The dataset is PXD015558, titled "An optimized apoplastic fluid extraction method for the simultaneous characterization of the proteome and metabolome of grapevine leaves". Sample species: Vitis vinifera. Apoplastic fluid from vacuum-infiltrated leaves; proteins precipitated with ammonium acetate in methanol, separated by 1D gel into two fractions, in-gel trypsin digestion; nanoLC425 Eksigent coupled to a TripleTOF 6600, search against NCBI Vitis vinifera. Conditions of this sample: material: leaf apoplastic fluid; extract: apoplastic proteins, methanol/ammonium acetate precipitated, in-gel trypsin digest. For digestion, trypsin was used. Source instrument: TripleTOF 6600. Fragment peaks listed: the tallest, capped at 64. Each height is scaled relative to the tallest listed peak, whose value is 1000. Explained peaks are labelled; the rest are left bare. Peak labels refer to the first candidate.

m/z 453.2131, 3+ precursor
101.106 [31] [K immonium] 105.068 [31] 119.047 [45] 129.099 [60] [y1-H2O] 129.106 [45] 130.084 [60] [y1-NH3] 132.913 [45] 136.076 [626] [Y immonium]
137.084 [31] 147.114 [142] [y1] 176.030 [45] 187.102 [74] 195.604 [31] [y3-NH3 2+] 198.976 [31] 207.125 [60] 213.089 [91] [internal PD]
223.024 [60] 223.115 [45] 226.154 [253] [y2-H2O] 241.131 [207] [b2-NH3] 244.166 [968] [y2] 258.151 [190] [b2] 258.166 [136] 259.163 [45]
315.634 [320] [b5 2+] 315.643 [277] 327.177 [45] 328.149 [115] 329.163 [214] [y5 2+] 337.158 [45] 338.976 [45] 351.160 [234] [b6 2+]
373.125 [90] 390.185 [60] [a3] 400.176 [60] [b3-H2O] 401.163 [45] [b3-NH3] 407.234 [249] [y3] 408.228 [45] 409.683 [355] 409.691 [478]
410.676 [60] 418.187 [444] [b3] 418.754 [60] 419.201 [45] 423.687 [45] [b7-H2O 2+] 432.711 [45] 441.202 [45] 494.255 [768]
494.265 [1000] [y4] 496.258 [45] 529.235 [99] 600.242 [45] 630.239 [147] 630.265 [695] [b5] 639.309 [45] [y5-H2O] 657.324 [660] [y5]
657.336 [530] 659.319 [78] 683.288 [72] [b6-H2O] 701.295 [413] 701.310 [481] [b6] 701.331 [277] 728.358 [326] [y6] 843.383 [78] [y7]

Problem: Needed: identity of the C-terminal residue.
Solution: That is lysine (K).

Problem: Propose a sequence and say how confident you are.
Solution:
#1 TRC(+57.02)PDAYSYPK	99%

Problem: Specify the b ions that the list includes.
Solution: b2, b3, b5 and b6.

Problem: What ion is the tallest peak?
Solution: The signal at m/z 494.265 is annotated y4: the last 4 residues (SYPK), charge 1+.